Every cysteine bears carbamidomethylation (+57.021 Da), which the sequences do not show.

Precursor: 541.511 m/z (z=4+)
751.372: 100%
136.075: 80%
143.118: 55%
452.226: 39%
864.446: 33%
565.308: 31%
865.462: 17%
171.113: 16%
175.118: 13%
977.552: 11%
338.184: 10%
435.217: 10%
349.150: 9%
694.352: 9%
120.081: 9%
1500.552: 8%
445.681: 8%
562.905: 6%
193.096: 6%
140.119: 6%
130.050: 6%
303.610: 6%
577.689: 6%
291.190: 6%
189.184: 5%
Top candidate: AVYTCNEGYQLLGEINYR
P(correct): 99%
Monoisotopic mass: 2162.0103 Da
Intensity explained: 82%
Cleavages seen: 10 of 17
Residues whose order the peaks leave open: A1-V2, Y3-T4, C5-Q10
Peaks accounted for: 751.372 [y6+]; 136.075 [immonium Y]; 143.118 [a2+]; 452.226 [y3+]; 864.446 [y7+]; 565.308 [y4+]; 171.113 [b2+]; 175.118 [y1+]; 977.552 [y8+]; 338.184 [y2+]; 435.217 [b4+]; 349.150 [GYQ internal]; 694.352 [y5+]

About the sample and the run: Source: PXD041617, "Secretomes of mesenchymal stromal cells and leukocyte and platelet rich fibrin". Organism of origin: Homo sapiens. Experimental condition: material: L-PRF conditioned medium; extract: conditioned medium, 3 kDa ultrafiltration. enzyme=trypsin. Peptides were fragmented with HCD and the spectra were recorded on LTQ Orbitrap Elite.